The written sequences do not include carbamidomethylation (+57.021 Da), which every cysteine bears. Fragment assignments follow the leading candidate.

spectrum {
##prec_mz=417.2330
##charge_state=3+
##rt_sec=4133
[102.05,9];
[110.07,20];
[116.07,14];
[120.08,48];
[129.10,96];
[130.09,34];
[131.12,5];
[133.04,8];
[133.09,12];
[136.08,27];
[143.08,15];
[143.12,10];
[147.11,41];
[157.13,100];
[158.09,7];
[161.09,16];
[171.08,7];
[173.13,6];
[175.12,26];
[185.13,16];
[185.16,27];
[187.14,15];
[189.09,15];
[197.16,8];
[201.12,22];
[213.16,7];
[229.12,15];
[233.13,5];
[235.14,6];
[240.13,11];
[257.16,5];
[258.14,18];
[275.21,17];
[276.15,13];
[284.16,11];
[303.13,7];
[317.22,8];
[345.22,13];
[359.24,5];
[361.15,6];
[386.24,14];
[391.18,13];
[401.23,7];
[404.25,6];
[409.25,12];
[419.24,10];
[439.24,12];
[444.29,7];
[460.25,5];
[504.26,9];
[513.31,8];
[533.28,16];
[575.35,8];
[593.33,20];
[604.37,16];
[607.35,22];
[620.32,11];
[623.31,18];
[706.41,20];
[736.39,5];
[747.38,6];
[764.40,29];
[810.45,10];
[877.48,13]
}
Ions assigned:
y1 +K: 147.11
y2 +K: 275.21
y3 +E: 404.25
y5 +SL: 604.37
y6 +C: 764.40
y7 +I: 877.48
y7^2: 439.24
y9^2 +ST: 533.28
b2 +AI: 185.13
y1-18: 129.10
y1-17: 130.09
y3-18: 386.24
a2: 157.13
internal ICS: 361.15
immonium E: 102.05
immonium C(cam): 133.04
Peptide call: AISTICSLEKK
Chance of being right: 99%
Other contenders: none
Elemental formula: C53H96N14O18S | Precursor error: +1.9 ppm | Share of listed intensity explained: 41% | Backbone bonds with an ion: 7 of 10 | Protein: Anaphase-promoting complex subunit 7 (ANAPC7, Q9UJX3) | Taxon: Homo sapiens | Order taken from the database: A1-I2, S3-T4, S7-L8

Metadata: The sample analysed here came from Homo sapiens. Recorded for this sample: strain: primary erythroid progenitor (CFU-E) cells; material: whole cell lysate; clinical group: healthy donor; treatment: unstimulated, growth factor deprived; method: label-free LC-MS/MS, Q Exactive. The peptides come from proteins digested with trypsin. Fragmentation by HCD.